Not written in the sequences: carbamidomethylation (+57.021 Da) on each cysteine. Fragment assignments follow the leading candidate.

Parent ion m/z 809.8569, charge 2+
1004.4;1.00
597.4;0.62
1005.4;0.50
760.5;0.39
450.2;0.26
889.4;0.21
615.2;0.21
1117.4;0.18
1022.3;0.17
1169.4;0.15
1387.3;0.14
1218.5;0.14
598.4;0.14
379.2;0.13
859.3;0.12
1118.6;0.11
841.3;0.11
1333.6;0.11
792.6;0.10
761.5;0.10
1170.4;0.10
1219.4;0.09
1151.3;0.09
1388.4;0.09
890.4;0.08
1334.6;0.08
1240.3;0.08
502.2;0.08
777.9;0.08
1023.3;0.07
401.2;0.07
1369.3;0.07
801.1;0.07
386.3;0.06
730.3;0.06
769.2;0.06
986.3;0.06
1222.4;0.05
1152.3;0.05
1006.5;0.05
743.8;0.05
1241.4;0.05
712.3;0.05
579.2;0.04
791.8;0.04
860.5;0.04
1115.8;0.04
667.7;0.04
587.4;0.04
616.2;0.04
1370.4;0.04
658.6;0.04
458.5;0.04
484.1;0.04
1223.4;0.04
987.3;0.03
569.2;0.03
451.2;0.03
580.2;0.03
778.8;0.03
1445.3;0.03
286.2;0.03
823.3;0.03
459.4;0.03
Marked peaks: 379.2 (y3 +M(+15.99)GR), 450.2 (y4 +A), 597.4 (y5 +F), 760.5 (y6 +Y), 889.4 (y7 +Q(+0.98)), 1004.4 (y8 +D), 1117.4 (y9 +I), 1218.5 (y10 +T), 1333.6 (y11 +D), 286.2 (b3 +DGL), 401.2 (b4 +D), 502.2 (b5 +T), 615.2 (b6 +I), 730.3 (b7 +D), 859.3 (b8 +Q(+0.98)), 1022.3 (b9 +Y), 1169.4 (b10 +F), 579.2 (y5-H2O), 986.3 (y8-H2O), 484.1 (b5-H2O), 712.3 (b7-H2O), 841.3 (b8-H2O), 587.4 (a6), 451.2 (y4 iso1), 598.4 (y5 iso1), 616.2 (b6 iso1), 761.5 (y6 iso1), 860.5 (b8 iso1), 890.4 (y7 iso1), 1005.4 (y8 iso1), 1023.3 (b9 iso1), 1118.6 (y9 iso1), 1170.4 (b10 iso1), 1219.4 (y10 iso1), 1334.6 (y11 iso1)
Candidates, best first:
1) DGLDTIDQ(+0.98)YFAM(+15.99)GR	0.99
Mods: deamidation on Q8 and oxidation on M12 | Formula: C69H103N17O26S | Theoretical neutral mass: 1617.6981 Da | Share of listed intensity explained: 78% | Order not fixed by the main ion series: D1-L3, M12-R14

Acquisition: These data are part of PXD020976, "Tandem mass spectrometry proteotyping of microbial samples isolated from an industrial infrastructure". The protease used was trypsin. Instrument: LTQ Orbitrap. Expect fragment mass errors of up to 0.5 m/z.